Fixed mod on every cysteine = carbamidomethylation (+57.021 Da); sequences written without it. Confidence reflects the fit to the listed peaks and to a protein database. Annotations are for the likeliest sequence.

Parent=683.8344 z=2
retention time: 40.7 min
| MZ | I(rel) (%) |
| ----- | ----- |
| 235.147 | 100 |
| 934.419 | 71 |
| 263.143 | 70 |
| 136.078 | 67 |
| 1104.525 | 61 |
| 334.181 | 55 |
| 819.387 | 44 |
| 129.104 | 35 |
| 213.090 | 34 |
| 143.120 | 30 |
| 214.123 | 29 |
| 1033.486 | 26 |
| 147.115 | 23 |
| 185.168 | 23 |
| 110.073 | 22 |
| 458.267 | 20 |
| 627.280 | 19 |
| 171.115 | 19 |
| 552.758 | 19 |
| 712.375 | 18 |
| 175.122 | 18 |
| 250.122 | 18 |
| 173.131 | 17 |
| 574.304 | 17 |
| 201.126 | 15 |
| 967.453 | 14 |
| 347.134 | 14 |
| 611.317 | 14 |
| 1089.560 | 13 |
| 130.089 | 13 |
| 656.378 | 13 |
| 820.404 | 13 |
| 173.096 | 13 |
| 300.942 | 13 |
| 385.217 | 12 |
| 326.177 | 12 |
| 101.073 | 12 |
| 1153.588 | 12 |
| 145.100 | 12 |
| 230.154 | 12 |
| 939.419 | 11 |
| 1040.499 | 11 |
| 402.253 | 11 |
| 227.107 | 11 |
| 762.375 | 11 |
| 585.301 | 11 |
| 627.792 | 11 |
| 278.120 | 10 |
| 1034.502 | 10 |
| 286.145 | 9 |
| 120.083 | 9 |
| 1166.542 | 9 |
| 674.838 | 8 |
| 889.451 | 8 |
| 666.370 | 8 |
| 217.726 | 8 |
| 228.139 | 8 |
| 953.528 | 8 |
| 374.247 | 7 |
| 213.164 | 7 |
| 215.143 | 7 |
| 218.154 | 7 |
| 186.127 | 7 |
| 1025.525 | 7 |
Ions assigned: 175.122 is y1; 402.253 is y3; 574.304 is y5; 762.375 is y7; 819.387 is y8; 934.419 is y9; 1033.486 is y10; 1104.525 is y11; 263.143 is b2; 334.181 is b3; 235.147 is a2; 143.120 is internal-VA-CO; 171.115 is internal-VA; 228.139 is internal-NI; 286.145 is internal-AVD; 136.078 is imm. Y
Assignment: YVAVDGGMGDNIR
Probability: 99%
Competing matches: nothing close
Precursor error: +14.3 ppm
Share of listed intensity explained: 48%
Protein match: Diaminopimelate decarboxylase (lysA, A0A1D2KJ48)
Protein's organism: Brochothrix thermosphacta
Residues whose order the peaks leave open: Y1-V2, G7-M8, G9-D10, N11-I12

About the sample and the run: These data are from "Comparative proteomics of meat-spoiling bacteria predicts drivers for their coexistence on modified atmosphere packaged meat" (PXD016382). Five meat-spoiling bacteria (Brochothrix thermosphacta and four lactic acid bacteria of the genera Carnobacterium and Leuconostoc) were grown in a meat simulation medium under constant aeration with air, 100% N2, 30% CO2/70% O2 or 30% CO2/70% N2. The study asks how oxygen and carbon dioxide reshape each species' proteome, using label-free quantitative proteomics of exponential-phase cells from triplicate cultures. Conditions of this sample: material: bacterial cells; medium: meat simulation medium; time: exponential growth phase. The peptides come from proteins digested with trypsin. Acquired on Q Exactive HF-X with HCD.